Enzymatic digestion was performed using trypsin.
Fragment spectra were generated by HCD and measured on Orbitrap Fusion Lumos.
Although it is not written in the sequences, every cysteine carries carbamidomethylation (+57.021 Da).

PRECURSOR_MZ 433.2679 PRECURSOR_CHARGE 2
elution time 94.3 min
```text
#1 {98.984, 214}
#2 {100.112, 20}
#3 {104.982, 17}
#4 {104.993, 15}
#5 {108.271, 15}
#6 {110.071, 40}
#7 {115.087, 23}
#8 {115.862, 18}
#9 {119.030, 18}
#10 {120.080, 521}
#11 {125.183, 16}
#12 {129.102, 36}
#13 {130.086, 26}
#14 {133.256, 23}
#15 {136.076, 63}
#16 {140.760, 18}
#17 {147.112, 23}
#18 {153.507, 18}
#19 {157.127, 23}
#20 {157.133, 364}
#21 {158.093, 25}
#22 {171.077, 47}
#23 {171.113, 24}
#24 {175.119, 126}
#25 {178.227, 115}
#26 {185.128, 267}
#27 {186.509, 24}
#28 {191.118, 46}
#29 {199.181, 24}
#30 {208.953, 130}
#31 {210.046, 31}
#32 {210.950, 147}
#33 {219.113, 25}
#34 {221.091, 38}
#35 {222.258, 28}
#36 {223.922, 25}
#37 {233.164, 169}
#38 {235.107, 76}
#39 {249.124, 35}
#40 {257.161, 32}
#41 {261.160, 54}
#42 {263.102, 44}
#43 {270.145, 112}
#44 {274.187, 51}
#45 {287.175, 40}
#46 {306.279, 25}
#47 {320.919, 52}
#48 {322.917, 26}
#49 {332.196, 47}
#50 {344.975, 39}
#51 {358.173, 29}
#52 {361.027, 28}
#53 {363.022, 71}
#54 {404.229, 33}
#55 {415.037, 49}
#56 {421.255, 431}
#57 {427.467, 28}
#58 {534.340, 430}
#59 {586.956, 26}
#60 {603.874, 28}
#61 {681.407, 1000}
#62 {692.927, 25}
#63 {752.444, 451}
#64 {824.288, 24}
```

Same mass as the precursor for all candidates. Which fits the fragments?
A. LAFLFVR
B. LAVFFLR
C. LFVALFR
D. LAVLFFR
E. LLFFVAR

LAFLFVR, candidate A. Compare the matched b and y ions: 8 for A, 4 for B, 3 for C, 4 for D and 2 for E.

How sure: near certain, 99%
Assignments:
120.080 imm. F
157.133 a2
158.093 y1-NH3
175.119 y1
185.128 b2
191.118 int(AF-CO)
219.113 int(AF)
233.164 int(FL-CO)
257.161 y2-NH3
261.160 int(FL)
274.187 y2
332.196 b3
404.229 y3-NH3
421.255 y3
534.340 y4
681.407 y5
752.444 y6